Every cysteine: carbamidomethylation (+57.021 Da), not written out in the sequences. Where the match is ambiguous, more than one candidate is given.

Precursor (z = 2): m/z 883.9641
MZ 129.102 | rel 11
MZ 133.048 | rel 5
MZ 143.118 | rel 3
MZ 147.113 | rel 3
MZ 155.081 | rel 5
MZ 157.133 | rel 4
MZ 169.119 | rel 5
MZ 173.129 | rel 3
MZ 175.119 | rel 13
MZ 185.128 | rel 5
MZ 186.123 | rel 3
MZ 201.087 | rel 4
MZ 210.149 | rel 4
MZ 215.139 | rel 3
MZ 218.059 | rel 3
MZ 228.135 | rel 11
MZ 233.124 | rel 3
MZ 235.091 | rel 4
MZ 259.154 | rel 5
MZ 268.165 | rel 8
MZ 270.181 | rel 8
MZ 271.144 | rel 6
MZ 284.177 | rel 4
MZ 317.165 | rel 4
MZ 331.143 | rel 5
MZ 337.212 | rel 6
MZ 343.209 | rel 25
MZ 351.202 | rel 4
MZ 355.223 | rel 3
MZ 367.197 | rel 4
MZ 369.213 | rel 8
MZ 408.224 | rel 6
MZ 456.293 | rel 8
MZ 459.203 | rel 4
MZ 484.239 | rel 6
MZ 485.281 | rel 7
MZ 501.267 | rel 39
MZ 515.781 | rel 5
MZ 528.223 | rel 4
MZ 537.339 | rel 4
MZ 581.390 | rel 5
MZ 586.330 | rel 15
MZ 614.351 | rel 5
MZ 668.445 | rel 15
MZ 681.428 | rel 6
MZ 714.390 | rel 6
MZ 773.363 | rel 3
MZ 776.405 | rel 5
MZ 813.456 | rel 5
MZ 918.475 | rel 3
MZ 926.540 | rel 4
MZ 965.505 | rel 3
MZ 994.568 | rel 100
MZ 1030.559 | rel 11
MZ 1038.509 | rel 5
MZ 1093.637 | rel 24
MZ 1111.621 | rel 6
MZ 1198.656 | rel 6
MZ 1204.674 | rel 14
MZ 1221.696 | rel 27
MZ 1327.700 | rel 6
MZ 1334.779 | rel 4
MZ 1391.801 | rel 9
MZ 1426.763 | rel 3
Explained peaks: 175.12: y1, 343.21: y3, 456.29: y4, 668.45: y6, 994.57: y9, 1093.64: y10, 1221.70: y11, 1334.78: y12, 1391.80: y13, 773.36: b8, 1204.67: y11-NH3, 528.22: b6-H2O, 218.06: CG internal, 228.14: QV internal, 331.14: CGI internal, 459.20: CGIQ internal
Proposed sequence: GSACGIQVPNDLVIPAR 99%
Elemental formula: C75H127N23O24S
Monoisotopic mass: 1765.9145 Da
Error: -0.5 ppm
Bonds covered: 9 of 16
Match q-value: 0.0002

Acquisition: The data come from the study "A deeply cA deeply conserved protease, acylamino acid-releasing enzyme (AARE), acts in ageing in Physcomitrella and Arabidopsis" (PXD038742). The sample: organism: Physcomitrella patens. Protease for the digest: trypsin. Run on Q Exactive.